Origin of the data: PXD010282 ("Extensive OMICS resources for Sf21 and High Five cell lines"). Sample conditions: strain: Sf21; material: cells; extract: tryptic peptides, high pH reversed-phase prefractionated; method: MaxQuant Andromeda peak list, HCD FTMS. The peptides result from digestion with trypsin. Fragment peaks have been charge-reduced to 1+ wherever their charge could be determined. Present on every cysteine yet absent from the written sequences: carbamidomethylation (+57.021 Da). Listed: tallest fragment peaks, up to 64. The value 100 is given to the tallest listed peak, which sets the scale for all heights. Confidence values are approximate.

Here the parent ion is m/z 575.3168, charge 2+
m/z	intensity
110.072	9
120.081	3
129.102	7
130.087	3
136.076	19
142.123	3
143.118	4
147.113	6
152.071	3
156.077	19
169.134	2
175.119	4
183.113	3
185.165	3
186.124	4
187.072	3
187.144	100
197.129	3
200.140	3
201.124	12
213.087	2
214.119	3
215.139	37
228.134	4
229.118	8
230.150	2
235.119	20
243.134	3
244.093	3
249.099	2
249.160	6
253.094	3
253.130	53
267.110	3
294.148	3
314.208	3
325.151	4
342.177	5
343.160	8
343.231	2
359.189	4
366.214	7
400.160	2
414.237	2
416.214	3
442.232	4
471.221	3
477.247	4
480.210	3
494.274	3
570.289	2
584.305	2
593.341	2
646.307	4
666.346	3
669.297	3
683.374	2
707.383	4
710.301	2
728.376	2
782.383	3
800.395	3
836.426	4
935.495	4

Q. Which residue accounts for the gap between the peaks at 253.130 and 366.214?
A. The residue matching the gap of 113.084 is leucine or isoleucine (L/I), residue mass 113.084.

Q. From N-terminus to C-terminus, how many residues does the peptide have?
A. 10 amino acid residues.

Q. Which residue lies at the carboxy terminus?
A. Histidine, symbol H.

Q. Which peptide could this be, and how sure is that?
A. TIVENVQLPH
ID confidence: near certain, 99%
Next best: nothing close

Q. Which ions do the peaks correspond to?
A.
* 110.072 = Imm-H
* 156.077 = y1
* 186.124 = internal NV-28
* 187.144 = a2
* 197.129 = b2-18
* 200.140 = internal VQ-28
* 201.124 = internal VE-28
* 214.119 = internal NV
* 215.139 = b2
* 228.134 = internal VQ
* 229.118 = internal VE
* 235.119 = y2-18
* 244.093 = internal EN
* 253.130 = y2
* 314.208 = b3
* 325.151 = internal VEN-18
* 342.177 = internal NVQ
* 343.160 = internal VEN
* 366.214 = y3
* 442.232 = internal VENV
* 471.221 = internal ENVQ
* 477.247 = y4-17
* 494.274 = y4
* 593.341 = y5
* 707.383 = y6
* 836.426 = y7
* 935.495 = y8

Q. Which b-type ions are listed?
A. b2 and b3.

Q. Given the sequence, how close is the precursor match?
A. Calculated m/z: 575.3168; error: +0.1 ppm.

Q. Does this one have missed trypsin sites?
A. It has none.

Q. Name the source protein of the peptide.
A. DNA replication licensing factor MCM4 (LOC118266401, A0A9R0DQ08, Spodoptera frugiperda), residues 625 to 634; it is shared, with other genes numbering 2.